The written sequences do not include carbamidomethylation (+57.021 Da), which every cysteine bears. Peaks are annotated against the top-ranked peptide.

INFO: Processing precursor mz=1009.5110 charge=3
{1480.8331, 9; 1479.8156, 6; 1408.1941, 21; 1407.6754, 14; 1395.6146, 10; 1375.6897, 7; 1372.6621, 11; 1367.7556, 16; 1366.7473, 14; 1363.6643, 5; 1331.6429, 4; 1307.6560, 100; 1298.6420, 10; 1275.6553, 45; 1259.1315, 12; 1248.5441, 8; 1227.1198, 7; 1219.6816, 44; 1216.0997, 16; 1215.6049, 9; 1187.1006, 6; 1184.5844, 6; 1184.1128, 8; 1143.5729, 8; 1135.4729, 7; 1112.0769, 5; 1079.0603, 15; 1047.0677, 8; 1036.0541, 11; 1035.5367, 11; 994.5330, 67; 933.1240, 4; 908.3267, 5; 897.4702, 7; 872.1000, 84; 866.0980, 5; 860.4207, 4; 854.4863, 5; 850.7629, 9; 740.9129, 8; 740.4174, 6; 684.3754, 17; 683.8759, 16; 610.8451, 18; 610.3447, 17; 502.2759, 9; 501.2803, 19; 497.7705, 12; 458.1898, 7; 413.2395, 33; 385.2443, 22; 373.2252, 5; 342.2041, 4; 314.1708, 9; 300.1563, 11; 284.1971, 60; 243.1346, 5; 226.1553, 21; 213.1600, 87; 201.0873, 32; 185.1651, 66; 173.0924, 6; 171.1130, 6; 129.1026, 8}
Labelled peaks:
501.2803  y4
897.4702  y8
994.5330  y9
497.7705  y9^2
1219.6816  y11
610.3447  y11^2
1366.7473  y12
683.8759  y12^2
1479.8156  y13
740.4174  y13^2
1035.5367  y18^2
1079.0603  y19^2
1143.5729  y20^2
1187.1006  y21^2
1215.6049  y22^2
1259.1315  y23^2
1307.6560  y24^2
1407.6754  y26^2
213.1600  b2
284.1971  b3
413.2395  b4
1227.1198  y23-CH4SO^2
1275.6553  y24-CH4SO^2
1298.6420  y24-H2O^2
1363.6643  y25-NH3^2
1375.6897  y26-CH4SO^2
185.1651  a2
385.2443  a4
171.1130  internal VA
173.0924  internal AE-CO
201.0873  internal AE
226.1553  internal PK
243.1346  internal LE
300.1563  internal VAE
373.2252  internal FPK
458.1898  internal PSGSE
610.8451  y11^2 M+1
684.3754  y12^2 M+1
740.9129  y13^2 M+1
1216.0997  y22^2 M+1
1367.7556  y12 M+1
Peptide: LVAEPSGSESSM[Oxidation]EQVLFPKPGPLEPTQR (very strong)
Modifications: oxidation on M12 | Formula: C132H212N34O45S | Error: +1.5 ppm | Backbone bonds with an ion: 15 of 27 | From protein: Interferon regulatory factor 9 (IRF9, Q00978) | Protein's organism: Homo sapiens | Precursor neutral mass: 3025.511 Da

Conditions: In terms of species, the sample is from Homo sapiens. The digestion used trypsin. Fragmentation mode: HCD.